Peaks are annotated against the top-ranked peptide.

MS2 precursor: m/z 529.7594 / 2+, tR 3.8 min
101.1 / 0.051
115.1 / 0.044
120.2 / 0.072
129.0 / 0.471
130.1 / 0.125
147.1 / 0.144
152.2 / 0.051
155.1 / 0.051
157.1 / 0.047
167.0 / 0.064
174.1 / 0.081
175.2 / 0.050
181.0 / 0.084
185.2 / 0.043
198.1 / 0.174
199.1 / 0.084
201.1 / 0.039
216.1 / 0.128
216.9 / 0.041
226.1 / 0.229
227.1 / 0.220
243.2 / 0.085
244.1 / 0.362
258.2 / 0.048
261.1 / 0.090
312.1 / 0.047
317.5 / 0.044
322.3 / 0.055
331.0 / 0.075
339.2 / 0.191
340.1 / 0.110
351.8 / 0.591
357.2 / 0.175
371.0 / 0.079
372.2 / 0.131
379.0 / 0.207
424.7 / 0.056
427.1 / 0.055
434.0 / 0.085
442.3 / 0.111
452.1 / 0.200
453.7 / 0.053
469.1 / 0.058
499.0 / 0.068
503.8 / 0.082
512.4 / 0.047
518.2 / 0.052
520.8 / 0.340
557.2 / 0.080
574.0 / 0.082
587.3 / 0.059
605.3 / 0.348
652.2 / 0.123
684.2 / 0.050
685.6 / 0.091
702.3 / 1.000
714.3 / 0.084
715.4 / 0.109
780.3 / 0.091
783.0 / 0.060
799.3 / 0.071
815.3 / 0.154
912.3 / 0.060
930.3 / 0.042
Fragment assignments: y1 +K 147.1; y2 +N 261.1; y4 +EQ 518.2; y5 +S 605.3; y6 +P 702.3; y6++ 351.8; y7 +L 815.3; b2 +QD 244.1; b3 +L 357.2; y1-H2O 129.0; y2-H2O 243.2; y3-NH3 372.2; y5-H2O 587.3; b2-H2O 226.1; b3-H2O 339.2; a1 101.1; a2 216.1; prec-H2O++ 520.8
Suggested sequence: QDLPSEQNK [99%]
Formula: C43H71N13O18
Error: +0.2 ppm
Share of listed intensity explained: 55%
Cleavages seen: 6 of 8
Measured neutral mass: 1057.504 Da

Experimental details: The digesting enzyme was trypsin. MS instrument: Orbitrap Fusion Lumos. MS2 resolution: low (0.5 m/z tolerance).